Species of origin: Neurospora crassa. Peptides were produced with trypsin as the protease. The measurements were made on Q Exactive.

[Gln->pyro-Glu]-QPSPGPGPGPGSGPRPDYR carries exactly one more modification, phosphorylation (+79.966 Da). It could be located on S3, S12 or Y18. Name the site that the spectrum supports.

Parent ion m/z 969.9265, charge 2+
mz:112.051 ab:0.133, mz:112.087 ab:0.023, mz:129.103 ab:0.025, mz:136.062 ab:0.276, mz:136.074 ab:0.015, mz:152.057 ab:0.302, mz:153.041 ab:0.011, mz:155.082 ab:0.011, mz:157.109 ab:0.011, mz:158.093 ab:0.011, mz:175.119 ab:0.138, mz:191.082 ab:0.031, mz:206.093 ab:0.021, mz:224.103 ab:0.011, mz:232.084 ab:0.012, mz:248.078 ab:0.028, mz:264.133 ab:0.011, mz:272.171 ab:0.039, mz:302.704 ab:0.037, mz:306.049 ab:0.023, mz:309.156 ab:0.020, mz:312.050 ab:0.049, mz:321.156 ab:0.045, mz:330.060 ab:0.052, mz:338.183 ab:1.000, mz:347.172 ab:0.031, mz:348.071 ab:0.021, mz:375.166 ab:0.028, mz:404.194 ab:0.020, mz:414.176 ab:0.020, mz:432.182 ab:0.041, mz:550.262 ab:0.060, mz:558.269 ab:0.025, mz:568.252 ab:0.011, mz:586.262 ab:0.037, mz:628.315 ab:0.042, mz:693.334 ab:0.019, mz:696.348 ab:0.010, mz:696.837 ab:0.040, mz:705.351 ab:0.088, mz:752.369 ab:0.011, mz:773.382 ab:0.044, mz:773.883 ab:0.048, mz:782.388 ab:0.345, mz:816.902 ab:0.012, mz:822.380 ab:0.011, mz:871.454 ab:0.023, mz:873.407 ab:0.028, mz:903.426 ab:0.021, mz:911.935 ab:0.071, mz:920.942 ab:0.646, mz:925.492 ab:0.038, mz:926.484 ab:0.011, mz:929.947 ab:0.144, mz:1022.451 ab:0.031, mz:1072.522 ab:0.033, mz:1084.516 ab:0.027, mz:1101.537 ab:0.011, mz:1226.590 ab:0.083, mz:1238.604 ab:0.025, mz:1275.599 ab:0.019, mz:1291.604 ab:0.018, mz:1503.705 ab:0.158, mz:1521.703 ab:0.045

y(12)^2 at 628.315, y(14)^2 at 705.351 and y(16)^2 at 782.388 can be explained by S3 but not by S12. The signal assigned to y(2) at 338.183, y(14)^2 at 705.351 and y(16)^2 at 782.388 is compatible with S3 and not with Y18. The modification is assigned to S3: [Gln->pyro-Glu]-QPS[Phospho]PGPGPGPGSGPRPDYR.

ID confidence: firm
Identified fragments: y(1) = 175.119 | y(2) = 338.183 | y(4) = 550.262 | y(10) = 1101.537 | y(12)^2 = 628.315 | y(14)^2 = 705.351 | y(16)^2 = 782.388 | y(1)-H2O = 157.109 | y(1)-NH3 = 158.093 | y(2)-NH3 = 321.156 | y(10)-NH3 = 1084.516 | y(12)-NH3 = 1238.604 | y(14)-H2O^2 = 696.348 | y(14)-NH3^2 = 696.837 | y(16)-H2O^2 = 773.382 | y(17)-H3PO4^2 = 816.902 | b(2)-H2O = 191.082 | b(4)-H3PO4 = 375.166 | b(7)-H3PO4 = 586.262 | b(17)-H3PO4 = 1503.705 | prec-H3PO4^2 = 920.942 | int. PG = 155.082 | int. PGPG = 309.156 | imm. R-NH3 = 112.087 | imm. Y = 136.074 | y(16)-H2O^2+i = 773.883